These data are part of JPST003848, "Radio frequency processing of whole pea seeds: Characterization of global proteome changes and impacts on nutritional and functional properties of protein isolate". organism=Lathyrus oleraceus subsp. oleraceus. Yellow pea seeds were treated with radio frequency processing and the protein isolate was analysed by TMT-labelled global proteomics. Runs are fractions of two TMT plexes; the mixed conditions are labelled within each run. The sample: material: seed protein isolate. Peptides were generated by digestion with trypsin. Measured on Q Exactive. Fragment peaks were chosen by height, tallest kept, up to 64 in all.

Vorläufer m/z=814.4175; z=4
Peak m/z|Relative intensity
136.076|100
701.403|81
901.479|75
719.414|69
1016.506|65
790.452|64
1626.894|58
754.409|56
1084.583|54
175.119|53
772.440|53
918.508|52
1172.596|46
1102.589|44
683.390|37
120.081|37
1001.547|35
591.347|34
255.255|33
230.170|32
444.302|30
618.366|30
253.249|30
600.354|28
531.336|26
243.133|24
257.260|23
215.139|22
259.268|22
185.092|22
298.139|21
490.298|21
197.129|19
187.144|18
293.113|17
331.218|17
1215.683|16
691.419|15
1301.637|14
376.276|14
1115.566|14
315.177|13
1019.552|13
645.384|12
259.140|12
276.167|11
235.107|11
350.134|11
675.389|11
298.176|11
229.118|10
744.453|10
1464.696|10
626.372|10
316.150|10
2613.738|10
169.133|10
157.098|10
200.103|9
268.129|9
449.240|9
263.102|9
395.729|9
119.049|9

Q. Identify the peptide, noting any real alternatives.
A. [TMT6plex]-TLSSTAQTTIEIDSLYEGVDFYTTITR
How sure: 99%

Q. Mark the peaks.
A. 175.119 is y1, 276.167 is y2, 490.298 is y4, 591.347 is y5, 754.409 is y6, 901.479 is y7, 1016.506 is y8, 1115.566 is y9, 1172.596 is y10, 1301.637 is y11, 1464.696 is y12, 331.218 is b1, 444.302 is b2, 531.336 is b3, 618.366 is b4, 719.414 is b5, 790.452 is b6, 918.508 is b7, 1019.552 is b8, 259.140 is y2-NH3, 600.354 is b4-H2O, 701.403 is b5-H2O, 772.440 is b6-H2O, 1001.547 is b8-H2O, 1102.589 is b9-H2O, 1215.683 is b10-H2O, 691.419 is a5, 157.098 is internal GV, 187.144 is internal TI-CO, 197.129 is internal TI-H2O, 200.103 is internal AQ, 215.139 is internal TI, 229.118 is internal ID, 235.107 is internal DF-CO, 243.133 is internal IE, 263.102 is internal DF, 293.113 is internal YE, 298.139 is internal IDS-H2O, 316.150 is internal IDS, 350.134 is internal YEG, 120.081 is immonium F, 136.076 is immonium Y, 230.170 is cleaved tag

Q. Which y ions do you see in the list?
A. y1, y2, y4, y5, y6, y7, y8, y9, y10, y11 and y12.